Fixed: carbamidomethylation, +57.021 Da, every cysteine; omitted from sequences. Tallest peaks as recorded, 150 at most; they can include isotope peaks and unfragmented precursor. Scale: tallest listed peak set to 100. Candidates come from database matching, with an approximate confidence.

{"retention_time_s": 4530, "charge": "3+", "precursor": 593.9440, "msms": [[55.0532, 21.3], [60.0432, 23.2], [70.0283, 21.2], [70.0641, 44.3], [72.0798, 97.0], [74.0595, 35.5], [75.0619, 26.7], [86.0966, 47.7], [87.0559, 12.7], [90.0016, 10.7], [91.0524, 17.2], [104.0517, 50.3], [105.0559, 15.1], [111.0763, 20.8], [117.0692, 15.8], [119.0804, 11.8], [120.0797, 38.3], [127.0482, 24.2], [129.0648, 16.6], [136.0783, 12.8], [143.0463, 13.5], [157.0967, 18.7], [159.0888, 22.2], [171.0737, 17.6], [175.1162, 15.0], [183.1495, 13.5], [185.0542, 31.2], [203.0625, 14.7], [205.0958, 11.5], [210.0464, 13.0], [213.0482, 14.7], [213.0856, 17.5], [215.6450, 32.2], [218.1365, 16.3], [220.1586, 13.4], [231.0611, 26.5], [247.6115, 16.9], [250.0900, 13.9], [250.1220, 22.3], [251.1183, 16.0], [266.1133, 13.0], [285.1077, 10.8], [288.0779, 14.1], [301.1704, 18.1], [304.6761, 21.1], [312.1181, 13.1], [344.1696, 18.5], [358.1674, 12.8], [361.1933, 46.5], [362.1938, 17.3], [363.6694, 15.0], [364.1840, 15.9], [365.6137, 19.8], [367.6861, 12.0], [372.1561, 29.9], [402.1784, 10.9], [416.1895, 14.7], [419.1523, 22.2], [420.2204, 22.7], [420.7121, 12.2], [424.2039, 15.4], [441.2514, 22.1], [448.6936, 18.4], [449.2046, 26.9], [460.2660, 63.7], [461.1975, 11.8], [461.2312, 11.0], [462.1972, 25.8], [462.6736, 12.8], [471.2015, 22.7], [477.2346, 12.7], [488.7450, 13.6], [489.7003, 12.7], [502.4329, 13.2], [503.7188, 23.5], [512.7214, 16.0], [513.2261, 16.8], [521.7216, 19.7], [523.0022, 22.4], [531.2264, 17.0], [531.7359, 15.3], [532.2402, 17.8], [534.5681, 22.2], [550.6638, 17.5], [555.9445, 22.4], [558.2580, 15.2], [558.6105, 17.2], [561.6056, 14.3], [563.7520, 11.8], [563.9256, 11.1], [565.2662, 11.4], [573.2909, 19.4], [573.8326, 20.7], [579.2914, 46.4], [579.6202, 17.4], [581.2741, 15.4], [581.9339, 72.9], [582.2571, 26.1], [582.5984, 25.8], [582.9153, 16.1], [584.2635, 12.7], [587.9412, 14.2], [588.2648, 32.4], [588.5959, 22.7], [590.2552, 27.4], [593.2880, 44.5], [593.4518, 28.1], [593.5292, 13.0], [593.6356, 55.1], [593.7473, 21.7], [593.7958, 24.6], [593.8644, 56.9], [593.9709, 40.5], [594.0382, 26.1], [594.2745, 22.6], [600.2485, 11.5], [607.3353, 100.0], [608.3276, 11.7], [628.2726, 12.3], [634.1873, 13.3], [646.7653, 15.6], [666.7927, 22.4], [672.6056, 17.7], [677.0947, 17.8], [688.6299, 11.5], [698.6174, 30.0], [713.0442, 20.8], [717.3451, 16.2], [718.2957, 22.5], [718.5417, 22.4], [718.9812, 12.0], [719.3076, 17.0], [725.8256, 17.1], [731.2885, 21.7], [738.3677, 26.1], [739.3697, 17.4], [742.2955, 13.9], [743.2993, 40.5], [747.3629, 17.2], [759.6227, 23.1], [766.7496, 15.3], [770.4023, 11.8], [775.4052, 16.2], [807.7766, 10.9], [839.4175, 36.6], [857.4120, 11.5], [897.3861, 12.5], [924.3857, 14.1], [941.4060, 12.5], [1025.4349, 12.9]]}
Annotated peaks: 175.1162 -> y1, 361.1933 -> y2, 460.2660 -> y3, 607.3353 -> y4, 738.3677 -> y5, 839.4175 -> y6, 420.2204 -> y6(2+), 231.0611 -> b2, 288.0779 -> b3, 266.1133 -> b5(2+), 628.2726 -> b6, 743.2993 -> b7, 372.1561 -> b7(2+), 941.4060 -> b9, 471.2015 -> b9(2+), 521.7216 -> b10(2+), 344.1696 -> y2-17, 213.0482 -> b2-18, 924.3857 -> b9-17, 462.1972 -> b9-18(2+), 1025.4349 -> b10-17, 512.7214 -> b10-18(2+), 203.0625 -> a2, 587.9412 -> precursor-18(3+), 588.2648 -> precursor-17(3+), 416.1895 -> internal N[Deamidated]GSR, 60.0432 -> immonium S, 70.0641 -> immonium P, 72.0798 -> immonium V, 74.0595 -> immonium T, 104.0517 -> immonium M, 120.0797 -> immonium F, 159.0888 -> immonium W, 362.1938 -> y2 isotope, 513.2261 -> b10-18(2+) isotope, 588.5959 -> precursor-17(3+) isotope, 739.3697 -> y5 isotope
ID: DN[Deamidated]GSRPDPTTMFVWR
Conf.: 0.95
Chemical formula: C77H114N22O25S; Calculated mass: 1778.8046 Da; Bonds covered: 11 of 14; Organism: Haloferax mediterranei; Stretches of unproven order: D1-N2, S4-R5, P8-T9

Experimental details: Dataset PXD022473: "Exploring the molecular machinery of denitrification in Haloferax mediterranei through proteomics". organism=Haloferax mediterranei ATCC 33500. Experimental condition: strain: R-4 (ATCC 33500); material: membrane fraction (detergent micelles); genotype: wild type; treatment: anaerobic with 50 mM nitrate (denitrifying); time: 6 days anaerobic incubation; medium: 20% salt water with 0.5% yeast extract; extract: Triton X-100 solubilised membrane proteins; method: reversed-phase peptide LC, positive ESI QTOF, Auto MS/MS. The protease used was trypsin. Peptides were fragmented with CID.